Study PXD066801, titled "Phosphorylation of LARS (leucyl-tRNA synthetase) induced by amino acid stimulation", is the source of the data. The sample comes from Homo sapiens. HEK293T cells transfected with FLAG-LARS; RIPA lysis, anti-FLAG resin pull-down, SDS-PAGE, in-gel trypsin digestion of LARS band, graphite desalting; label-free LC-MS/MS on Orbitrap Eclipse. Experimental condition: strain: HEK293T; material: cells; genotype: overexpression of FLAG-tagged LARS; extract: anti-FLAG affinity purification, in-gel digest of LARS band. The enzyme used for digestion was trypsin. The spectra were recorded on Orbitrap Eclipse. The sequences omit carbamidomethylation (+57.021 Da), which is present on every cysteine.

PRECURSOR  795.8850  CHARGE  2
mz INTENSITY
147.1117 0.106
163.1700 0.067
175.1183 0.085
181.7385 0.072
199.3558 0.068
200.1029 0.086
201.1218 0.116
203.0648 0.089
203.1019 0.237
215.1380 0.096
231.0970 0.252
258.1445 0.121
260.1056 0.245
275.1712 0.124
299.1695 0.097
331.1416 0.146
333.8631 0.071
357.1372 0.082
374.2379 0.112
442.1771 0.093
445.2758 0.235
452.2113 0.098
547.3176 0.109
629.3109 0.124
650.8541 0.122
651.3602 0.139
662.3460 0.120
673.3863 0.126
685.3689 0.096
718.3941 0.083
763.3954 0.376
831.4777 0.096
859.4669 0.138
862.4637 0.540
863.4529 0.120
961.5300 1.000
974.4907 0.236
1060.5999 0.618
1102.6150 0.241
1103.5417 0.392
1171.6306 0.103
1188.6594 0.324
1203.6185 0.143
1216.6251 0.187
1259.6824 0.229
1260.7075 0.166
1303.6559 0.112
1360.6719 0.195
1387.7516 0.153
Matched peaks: 147.1117 is y(1) +K, 275.1712 is y(2) +Q, 374.2379 is y(3) +V, 445.2758 is y(4) +A, 673.3863 is y(6) +DI, 859.4669 is y(7) +W, 974.4907 is y(8) +D, 1103.5417 is y(9) +E, 1216.6251 is y(10) +L, 1303.6559 is y(11) +S, 1360.6719 is y(12) +G, 231.0970 is b(2) +TE, 258.1445 is y(2)-17, 357.1372 is b(4)-18, 203.1019 is a(2), 299.1695 is AVQ internal
ID: TEGSLEDWDIAVQK, 99%
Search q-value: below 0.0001 | From protein: Spliceosome associated factor 3, U4/U6 recycling protein (SART3, Q15020) | Position in protein: 555-568
Likely interfering peptide: AMGAAQVVVTDLSATR (2+), giving 175.1183 is y(1), 260.1056 is b(3), 331.1416 is b(4), 547.3176 is y(5), 629.3109 is b(7), 662.3460 is y(6), 763.3954 is y(7), 862.4637 is y(8), 961.5300 is y(9), 1060.5999 is y(10), 1188.6594 is y(11), 1387.7516 is y(14)